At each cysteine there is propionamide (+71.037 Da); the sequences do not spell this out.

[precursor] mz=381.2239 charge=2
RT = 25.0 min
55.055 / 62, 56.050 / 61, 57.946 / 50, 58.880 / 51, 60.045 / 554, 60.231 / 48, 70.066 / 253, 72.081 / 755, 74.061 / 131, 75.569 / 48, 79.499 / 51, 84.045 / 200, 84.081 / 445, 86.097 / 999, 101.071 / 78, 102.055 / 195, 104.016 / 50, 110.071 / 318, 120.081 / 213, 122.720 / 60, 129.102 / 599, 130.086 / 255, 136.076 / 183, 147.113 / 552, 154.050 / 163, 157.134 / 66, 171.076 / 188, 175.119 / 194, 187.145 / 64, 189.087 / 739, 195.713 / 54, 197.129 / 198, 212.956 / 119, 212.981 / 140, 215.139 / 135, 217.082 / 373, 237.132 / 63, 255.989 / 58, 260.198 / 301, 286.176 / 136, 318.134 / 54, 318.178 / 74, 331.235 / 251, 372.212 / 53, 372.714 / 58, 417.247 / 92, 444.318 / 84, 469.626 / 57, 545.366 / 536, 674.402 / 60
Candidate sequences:
* SETLALK | good, 95%
* SETIALK | speculative, 5%
These differ only by I and L, which have the same mass.
Chemical formula: C33H60N8O12
Monoisotopic mass: 760.4331 Da
Share of listed intensity explained: 66%
Cleavages seen: 6 of 6
Neutral mass: 760.433 Da
Order taken from the database: none
Labelled peaks, assuming the first:
* 60.045 = a1
* 74.061 = imm. T
* 84.045 = imm. E-H2O
* 84.081 = imm. K-NH3
* 86.097 = imm. L/I
* 102.055 = imm. E
* 129.102 = y1-H2O
* 130.086 = y1-NH3
* 147.113 = y1
* 187.145 = int. TL-CO
* 189.087 = a2
* 197.129 = int. TL-H2O
* 215.139 = int. TL
* 217.082 = b2
* 260.198 = y2
* 286.176 = int. TLA
* 318.134 = b3
* 331.235 = y3
* 372.714 = prec-NH3++
* 444.318 = y4
* 545.366 = y5
* 674.402 = y6

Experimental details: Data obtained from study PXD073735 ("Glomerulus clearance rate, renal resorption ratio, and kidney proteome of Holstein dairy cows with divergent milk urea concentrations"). Origin (species): Bos taurus. Conditions of this sample: strain: German Holstein; material: kidney cortex and medulla; medium: total mixed ration, 15% crude protein. The digestion used trypsin. These spectra were measured on Q Exactive HF.